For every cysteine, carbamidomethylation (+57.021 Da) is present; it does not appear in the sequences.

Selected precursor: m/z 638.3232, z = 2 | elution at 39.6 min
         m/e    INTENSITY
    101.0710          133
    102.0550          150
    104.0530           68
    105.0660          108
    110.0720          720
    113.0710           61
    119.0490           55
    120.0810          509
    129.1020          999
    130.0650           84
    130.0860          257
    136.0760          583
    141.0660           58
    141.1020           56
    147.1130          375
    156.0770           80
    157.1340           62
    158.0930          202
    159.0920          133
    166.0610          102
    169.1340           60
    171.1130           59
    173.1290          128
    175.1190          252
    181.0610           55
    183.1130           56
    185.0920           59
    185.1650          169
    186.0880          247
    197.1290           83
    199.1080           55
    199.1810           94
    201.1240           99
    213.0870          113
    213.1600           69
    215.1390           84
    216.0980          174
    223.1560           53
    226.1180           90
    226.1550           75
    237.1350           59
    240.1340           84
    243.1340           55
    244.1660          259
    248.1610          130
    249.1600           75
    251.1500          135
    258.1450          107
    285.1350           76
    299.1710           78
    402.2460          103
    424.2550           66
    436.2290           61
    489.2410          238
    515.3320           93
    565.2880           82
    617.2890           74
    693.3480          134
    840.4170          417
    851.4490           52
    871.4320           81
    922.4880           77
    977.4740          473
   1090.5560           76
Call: NAIHFQGFWR (confidence 99%)
PTMs: none; Calculated monoisotopic mass: 1274.6309 Da; Mass error: +0.8 ppm; Matched intensity: 38%; Cleavages seen: 6 of 9; Observed mass: 1274.632 Da; Peptide ends: one end was not made by the enzyme; Residues whose order the peaks leave open: N1-A2, G7-W9
Matched peaks: 101.0710 -> Imm-Q | 110.0720 -> Imm-H | 120.0810 -> Imm-F | 158.0930 -> a2 | 159.0920 -> Imm-W | 175.1190 -> y1 | 186.0880 -> b2 | 299.1710 -> b3 | 436.2290 -> b4 | 489.2410 -> y7++ | 565.2880 -> y4 | 693.3480 -> y5 | 840.4170 -> y6 | 977.4740 -> y7 | 1090.5560 -> y8

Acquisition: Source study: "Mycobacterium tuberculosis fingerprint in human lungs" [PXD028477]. The study covers Homo sapiens and Mycobacterium tuberculosis H37Rv. Sample conditions: material: exhaled breath condensate; extract: total protein, trypsin digest. Enzyme used for proteolysis: trypsin. Data were collected on Q Exactive HF-X.